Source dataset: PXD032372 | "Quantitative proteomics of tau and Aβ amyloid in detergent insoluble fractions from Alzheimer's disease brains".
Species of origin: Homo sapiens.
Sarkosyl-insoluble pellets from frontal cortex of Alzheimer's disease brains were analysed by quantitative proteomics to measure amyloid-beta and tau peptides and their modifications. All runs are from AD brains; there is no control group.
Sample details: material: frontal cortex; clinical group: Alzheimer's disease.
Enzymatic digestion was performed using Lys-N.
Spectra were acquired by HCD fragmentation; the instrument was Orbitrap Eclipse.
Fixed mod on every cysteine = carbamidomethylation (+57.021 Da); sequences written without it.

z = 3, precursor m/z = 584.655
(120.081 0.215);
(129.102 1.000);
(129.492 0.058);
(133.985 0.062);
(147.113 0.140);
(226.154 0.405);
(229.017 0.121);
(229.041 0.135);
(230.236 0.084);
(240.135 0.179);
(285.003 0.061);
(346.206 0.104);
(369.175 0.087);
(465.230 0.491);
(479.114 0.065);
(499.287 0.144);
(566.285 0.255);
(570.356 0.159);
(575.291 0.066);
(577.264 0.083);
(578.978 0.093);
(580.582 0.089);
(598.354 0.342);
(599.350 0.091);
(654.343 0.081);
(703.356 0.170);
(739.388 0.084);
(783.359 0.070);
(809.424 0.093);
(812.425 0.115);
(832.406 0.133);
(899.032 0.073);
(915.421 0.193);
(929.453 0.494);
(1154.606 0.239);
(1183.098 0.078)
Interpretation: KEQIVPKPEEEVAQK
Conf.: secure
PTMs: none
Monoisotopic mass: 1750.9465 Da
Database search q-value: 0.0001
Source protein: Large ribosomal subunit protein uL22 (RPL17, P18621)
Species: Homo sapiens
Observed mass: 1750.943 Da
Order not fixed by the main ion series: E2-I4, P6-K7
Peak identities:
(120.081 0.215) = ?;
(129.102 1.000) = y(1)-H2O;
(129.492 0.058) = ?;
(133.985 0.062) = ?;
(147.113 0.140) = y(1);
(226.154 0.405) = internal-PK;
(229.017 0.121) = ?;
(229.041 0.135) = ?;
(230.236 0.084) = ?;
(240.135 0.179) = b(2)-H2O;
(285.003 0.061) = ?;
(346.206 0.104) = y(3);
(369.175 0.087) = b(3)-NH3;
(465.230 0.491) = y(8)^2;
(479.114 0.065) = ?;
(499.287 0.144) = b(4);
(566.285 0.255) = ?;
(570.356 0.159) = a(5);
(575.291 0.066) = ?;
(577.264 0.083) = ?;
(578.978 0.093) = p-NH3^3;
(580.582 0.089) = ?;
(598.354 0.342) = b(5);
(599.350 0.091) = ?;
(654.343 0.081) = b(11)^2;
(703.356 0.170) = y(6);
(739.388 0.084) = b(13)^2;
(783.359 0.070) = ?;
(809.424 0.093) = ?;
(812.425 0.115) = y(14)^2;
(832.406 0.133) = y(7);
(899.032 0.073) = ?;
(915.421 0.193) = ?;
(929.453 0.494) = y(8);
(1154.606 0.239) = y(10);
(1183.098 0.078) = ?